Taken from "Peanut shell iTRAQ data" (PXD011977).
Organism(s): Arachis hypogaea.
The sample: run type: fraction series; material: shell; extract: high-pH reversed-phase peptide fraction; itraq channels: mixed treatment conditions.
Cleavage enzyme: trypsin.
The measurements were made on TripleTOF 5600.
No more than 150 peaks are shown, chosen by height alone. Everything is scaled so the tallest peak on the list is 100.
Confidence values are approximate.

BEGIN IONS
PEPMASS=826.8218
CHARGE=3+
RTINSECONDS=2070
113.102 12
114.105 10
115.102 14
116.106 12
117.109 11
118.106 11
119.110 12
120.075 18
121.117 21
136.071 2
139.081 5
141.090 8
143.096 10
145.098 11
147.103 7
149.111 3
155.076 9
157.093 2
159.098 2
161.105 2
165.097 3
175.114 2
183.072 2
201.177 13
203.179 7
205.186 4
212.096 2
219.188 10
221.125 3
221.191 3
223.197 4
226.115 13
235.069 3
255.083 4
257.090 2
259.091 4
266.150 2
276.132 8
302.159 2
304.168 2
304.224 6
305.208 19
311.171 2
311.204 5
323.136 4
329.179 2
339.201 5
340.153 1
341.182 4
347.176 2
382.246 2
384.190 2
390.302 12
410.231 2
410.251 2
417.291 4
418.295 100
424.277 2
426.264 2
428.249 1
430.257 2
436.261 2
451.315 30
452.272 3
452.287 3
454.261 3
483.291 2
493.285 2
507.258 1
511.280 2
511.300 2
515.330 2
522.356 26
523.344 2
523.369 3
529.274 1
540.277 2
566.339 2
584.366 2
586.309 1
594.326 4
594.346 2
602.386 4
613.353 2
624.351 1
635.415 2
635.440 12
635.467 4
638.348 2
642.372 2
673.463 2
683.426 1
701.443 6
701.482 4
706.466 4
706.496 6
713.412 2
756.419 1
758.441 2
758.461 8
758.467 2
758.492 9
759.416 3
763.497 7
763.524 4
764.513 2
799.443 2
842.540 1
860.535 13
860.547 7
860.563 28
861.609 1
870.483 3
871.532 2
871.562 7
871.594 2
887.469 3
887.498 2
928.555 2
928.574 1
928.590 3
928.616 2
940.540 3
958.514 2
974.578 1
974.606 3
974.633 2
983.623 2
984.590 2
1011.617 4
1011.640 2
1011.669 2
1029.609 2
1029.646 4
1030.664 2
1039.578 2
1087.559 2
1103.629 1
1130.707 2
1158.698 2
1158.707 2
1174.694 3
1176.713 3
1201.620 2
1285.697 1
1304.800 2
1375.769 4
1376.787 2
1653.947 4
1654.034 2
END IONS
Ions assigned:
451.315 y1 +K[+304.2054]
522.356 y2 +A
635.440 y3 +L
706.466 y4 +A
763.497 y5 +G
382.246 y5++
860.547 y6 +P
974.606 y7 +N
1103.629 y8 +E
1174.694 y9 +A
418.295 b1 +[+304.2054]-I
602.386 b3 +PS
701.443 b4 +V
758.461 b5 +G
871.562 b6 +L
928.590 b7 +G
1029.609 b8 +T
1176.713 b9 +F
1375.769 b11 +QA
1285.697 y10-NH3
584.366 b3-H2O
683.426 b4-H2O
1011.617 b8-H2O
1158.698 b9-H2O
390.302 a1
276.132 internal FQ
329.179 internal GLGT
339.201 internal PGAL
341.182 internal PSVG
113.102 reporter ion
114.105 reporter ion
115.102 reporter ion
116.106 reporter ion
117.109 reporter ion
118.106 reporter ion
119.110 reporter ion
121.117 reporter ion
Candidate: [+304.2054]-IPSVGLGTFQAENPGALAK[+304.2054] (very high, 99%)
Mods: an iTRAQ 8-plex tag on the N-terminus and an iTRAQ 8-plex tag on K19
Molecular formula: C98[13C]14H184N28[15N]2O32
Theoretical neutral mass: 2477.4103 Da
Precursor mass error: +13.4 ppm
Explained intensity: 48%
Bond coverage: 17 of 18
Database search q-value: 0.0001
Neutral mass: 2477.444 Da